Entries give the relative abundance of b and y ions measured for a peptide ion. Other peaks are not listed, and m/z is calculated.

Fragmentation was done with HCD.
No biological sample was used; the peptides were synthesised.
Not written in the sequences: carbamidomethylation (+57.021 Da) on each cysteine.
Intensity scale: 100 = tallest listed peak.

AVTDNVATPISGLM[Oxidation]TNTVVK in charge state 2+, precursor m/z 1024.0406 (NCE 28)
147.113 ... 2 y1
171.113 ... 3 b2
246.181 ... 5 y2
272.160 ... 3 b3
345.250 ... 2 y3
387.187 ... 3 b4
446.297 ... 2 y4
501.230 ... 18 b5
560.340 ... 1 y5
600.299 ... 29 b6
638.352 ... 2 y12++
661.388 ... 4 y6
671.336 ... 14 b7
688.876 ... 2 y13++
724.395 ... 1 y14++
772.384 ... 19 b8
808.423 ... 5 y7
921.507 ... 3 y8
978.529 ... 9 y9
982.520 ... 3 b10
1065.561 ... 18 y10
1069.552 ... 1 b11
1178.645 ... 2 y11
1275.698 ... 100 y12
1376.745 ... 27 y13
1447.782 ... 30 y14
1546.851 ... 2 y15

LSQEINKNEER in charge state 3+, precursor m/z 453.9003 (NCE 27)
175.119 ... 3 y1
201.123 ... 8 b2
217.106 ... 1 y3++
274.127 ... 1 y4++
304.162 ... 7 y2
329.182 ... 1 b3
338.175 ... 1 y5++
395.196 ... 4 y6++
407.227 ... 1 b7++
433.204 ... 2 y3
451.738 ... 6 y7++
458.225 ... 2 b4
464.248 ... 1 b8++
516.259 ... 11 y8++
528.770 ... 1 b9++
547.247 ... 7 y4
580.289 ... 22 y9++
593.291 ... 1 b10++
623.805 ... 100 y10++
675.342 ... 3 y5
685.352 ... 1 b6
789.385 ... 6 y6
902.469 ... 3 y7
1031.512 ... 2 y8

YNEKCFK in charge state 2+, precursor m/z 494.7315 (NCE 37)
147.113 ... 90 y1
278.114 ... 28 b2
294.181 ... 21 y2
413.200 ... 22 y6++
454.212 ... 100 y3
582.307 ... 65 y4
711.349 ... 55 y5
825.392 ... 61 y6

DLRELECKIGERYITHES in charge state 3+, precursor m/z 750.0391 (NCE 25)
106.050 ... 16 y1
229.118 ... 11 b2
235.092 ... 10 y2
372.151 ... 32 y3
473.199 ... 18 y4
579.303 ... 18 b9++
602.801 ... 10 y10++
627.346 ... 11 b5
672.335 ... 100 b11++
746.864 ... 11 y12++
756.389 ... 19 b6
888.459 ... 39 b14++
938.983 ... 39 b15++
1007.512 ... 37 b16++
1091.512 ... 10 y9

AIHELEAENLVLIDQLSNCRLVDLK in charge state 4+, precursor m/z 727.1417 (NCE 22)
147.113 ... 3 y1
185.128 ... 1 b2
260.197 ... 13 y2
322.187 ... 1 b3
382.701 ... 1 b7++
447.222 ... 4 b8++
451.230 ... 1 b4
452.258 ... 1 y7++
504.243 ... 26 b9++
509.279 ... 4 y8++
525.284 ... 3 y13+++
552.795 ... 7 y9++
560.785 ... 52 b10++
562.978 ... 10 y14+++
564.314 ... 1 b5
596.001 ... 7 y15+++
609.337 ... 4 y10++
610.320 ... 33 b11++
633.696 ... 1 y16+++
666.862 ... 12 b12++
671.710 ... 1 y17+++
673.366 ... 8 y11++
693.357 ... 5 b6
714.724 ... 1 y18+++
730.880 ... 34 y12++
764.394 ... 6 b7
780.917 ... 1 b14++
781.418 ... 1 y20+++
787.422 ... 50 y13++
811.425 ... 2 b21+++
843.964 ... 100 y14++
844.946 ... 28 b15++
893.498 ... 47 y15++
950.040 ... 4 y16++
1007.479 ... 15 b9
1120.563 ... 13 b10
1219.632 ... 4 b11

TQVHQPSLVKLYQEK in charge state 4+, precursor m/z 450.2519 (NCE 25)
147.113 ... 28 y1
230.114 ... 31 b2
233.624 ... 3 b4++
276.155 ... 5 y2
297.653 ... 15 b5++
329.182 ... 4 b3
340.684 ... 6 y5++
389.696 ... 3 b7++
402.236 ... 25 y10+++
404.214 ... 3 y3
404.732 ... 10 y6++
444.922 ... 4 y11+++
446.238 ... 36 b8++
454.266 ... 12 y7++
466.241 ... 17 b4
490.609 ... 31 y12+++
508.284 ... 5 b13+++
510.808 ... 10 y8++
523.631 ... 100 y13+++
551.298 ... 40 b14+++
554.324 ... 13 y9++
566.318 ... 14 y14+++
567.277 ... 17 y4
594.299 ... 4 b5
602.850 ... 80 y10++
666.880 ... 11 y11++
680.361 ... 18 y5
735.409 ... 10 y12++
808.456 ... 14 y6
907.525 ... 3 y7